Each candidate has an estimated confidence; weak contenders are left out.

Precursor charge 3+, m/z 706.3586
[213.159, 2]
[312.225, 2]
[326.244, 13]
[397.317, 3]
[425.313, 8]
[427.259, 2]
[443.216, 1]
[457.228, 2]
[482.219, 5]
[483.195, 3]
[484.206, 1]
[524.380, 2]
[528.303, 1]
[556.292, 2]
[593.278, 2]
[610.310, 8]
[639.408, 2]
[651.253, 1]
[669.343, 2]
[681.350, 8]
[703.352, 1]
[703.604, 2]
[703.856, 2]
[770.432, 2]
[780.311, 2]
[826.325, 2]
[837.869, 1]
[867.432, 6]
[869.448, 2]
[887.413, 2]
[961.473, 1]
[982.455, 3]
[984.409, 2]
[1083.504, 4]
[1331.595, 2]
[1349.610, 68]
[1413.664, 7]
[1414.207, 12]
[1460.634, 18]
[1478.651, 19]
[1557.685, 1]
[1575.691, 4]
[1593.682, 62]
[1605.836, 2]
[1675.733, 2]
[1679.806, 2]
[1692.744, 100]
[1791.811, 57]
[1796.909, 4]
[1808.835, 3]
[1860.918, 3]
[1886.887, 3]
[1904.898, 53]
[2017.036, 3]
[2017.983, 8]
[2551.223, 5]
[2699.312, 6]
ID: unknown

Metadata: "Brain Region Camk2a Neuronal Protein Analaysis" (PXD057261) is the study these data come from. The sample was taken from Mus musculus. The protease used was trypsin. For these measurements the instrument was timsTOF Pro.